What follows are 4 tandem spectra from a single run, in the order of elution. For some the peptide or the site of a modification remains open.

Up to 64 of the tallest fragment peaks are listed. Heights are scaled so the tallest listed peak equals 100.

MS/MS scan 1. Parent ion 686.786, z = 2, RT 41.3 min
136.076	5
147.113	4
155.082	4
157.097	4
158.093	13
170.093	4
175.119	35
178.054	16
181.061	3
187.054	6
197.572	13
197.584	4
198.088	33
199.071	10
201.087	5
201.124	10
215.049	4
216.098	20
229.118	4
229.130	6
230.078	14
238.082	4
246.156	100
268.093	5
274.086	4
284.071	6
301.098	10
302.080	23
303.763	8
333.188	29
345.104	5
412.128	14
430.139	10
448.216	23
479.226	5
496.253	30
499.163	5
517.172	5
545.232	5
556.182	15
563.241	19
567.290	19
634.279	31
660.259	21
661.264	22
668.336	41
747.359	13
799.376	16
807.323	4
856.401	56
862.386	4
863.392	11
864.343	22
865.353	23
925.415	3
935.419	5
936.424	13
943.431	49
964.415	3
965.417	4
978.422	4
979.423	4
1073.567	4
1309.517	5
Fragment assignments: 175.119: y1 | 333.188: y3 | 496.253: y4 | 567.290: y5 | 668.336: y6 | 799.376: y7 | 856.401: y8 | 943.431: y9 | 215.049: b2 | 302.080: b3 | 430.139: b4 | 517.172: b5 | 158.093: y1-NH3 | 479.226: y4-NH3 | 925.415: y9-H2O | 284.071: b3-H2O | 412.128: b4-H2O | 499.163: b5-H2O | 556.182: b6-H2O | 187.054: a2 | 274.086: a3 | 198.088: internal SQ-H2O | 216.098: internal SQ | 136.076: immonium Y
Plausible peptides: {"C(pyrocam)ASQSGMTAYGTR": "75%"}

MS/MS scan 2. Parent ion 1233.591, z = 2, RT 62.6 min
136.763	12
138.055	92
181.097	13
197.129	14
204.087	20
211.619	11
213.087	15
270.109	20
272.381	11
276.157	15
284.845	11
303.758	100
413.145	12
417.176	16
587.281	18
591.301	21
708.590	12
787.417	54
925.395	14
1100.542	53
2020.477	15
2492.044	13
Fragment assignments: 276.157: y2 | 591.301: y5 | 787.417: y7 | 1100.542: y10 | 587.281: b6 | 270.109: internal GPD | 417.176: internal FGPD
Plausible peptides: {"IGFGPDPTFSSC(cam)VPDTPVVSEEK selected as M+1": "60%"}

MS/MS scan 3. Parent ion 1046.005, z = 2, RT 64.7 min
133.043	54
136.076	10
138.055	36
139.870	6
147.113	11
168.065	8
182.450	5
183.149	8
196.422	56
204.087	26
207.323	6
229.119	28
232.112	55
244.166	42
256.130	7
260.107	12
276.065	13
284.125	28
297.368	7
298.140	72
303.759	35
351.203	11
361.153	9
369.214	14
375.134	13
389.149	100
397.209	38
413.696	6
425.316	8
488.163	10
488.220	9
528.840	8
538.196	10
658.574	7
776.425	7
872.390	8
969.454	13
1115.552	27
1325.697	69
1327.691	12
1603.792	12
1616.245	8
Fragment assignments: 147.113: y1 | 244.166: y2 | 1115.552: y10 | 1325.697: y12 | 1603.792: y14 | 229.119: b2 | 389.149: b3 | 488.220: b4 | 361.153: a3 | 369.214: internal PLGT | 375.134: internal N(deam)C(cam)V | 488.163: internal NEED | 538.196: internal N(deam)C(cam)VY | 133.043: immonium C(cam) | 136.076: immonium Y
Plausible peptides: {"IN(deam)C(cam)VYDPLGTINEEDLPK": "90%"}
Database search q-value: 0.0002
Source protein: Olfactomedin like 1 (OLFML1, F6QLR9)
Protein positions: 354-371
Species: Equus caballus

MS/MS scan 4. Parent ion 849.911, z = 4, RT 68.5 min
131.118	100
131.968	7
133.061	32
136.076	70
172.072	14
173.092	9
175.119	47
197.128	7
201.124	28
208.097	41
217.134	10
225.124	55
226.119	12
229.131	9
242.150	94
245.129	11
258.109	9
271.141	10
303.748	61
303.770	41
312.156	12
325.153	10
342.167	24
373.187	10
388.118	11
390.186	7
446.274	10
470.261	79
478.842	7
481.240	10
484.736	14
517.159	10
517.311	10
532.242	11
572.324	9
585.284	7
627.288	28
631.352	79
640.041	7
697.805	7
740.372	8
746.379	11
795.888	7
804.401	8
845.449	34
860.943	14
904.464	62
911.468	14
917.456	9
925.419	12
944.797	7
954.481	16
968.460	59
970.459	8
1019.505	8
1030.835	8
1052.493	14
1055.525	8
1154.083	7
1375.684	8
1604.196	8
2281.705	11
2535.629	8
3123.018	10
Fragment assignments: 175.119: y1 | 446.274: y4 | 517.311: y5 | 631.352: y6 | 746.379: y7 | 845.449: y8 | 740.372: y13^2 | 804.401: y14^2 | 860.943: y15^2 | 911.468: y16^2 | 1019.505: y18^2 | 1375.684: y24^2 | 917.456: y24^3 | 1052.493: y27^3 | 242.150: b2 | 229.131: y2-NH3 | 795.888: y14-NH3^2 | 225.124: b2-NH3
Plausible peptides: {"LQEEM(ox)VQREEAESTLQSFRQ(deam)DVDNASLAR": "70%", "LQEEM(ox)VQREEAESTLQ(deam)SFRQDVDNASLAR": "10%"}
These differ only in where the modification sits.

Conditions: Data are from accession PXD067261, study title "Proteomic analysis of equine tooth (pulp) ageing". The sample originates from Equus caballus. The sample: material: dental pulp of cheek tooth; extract: guanidine hydrochloride extract. Cleavage enzyme: trypsin. Recorded on Q Exactive HF.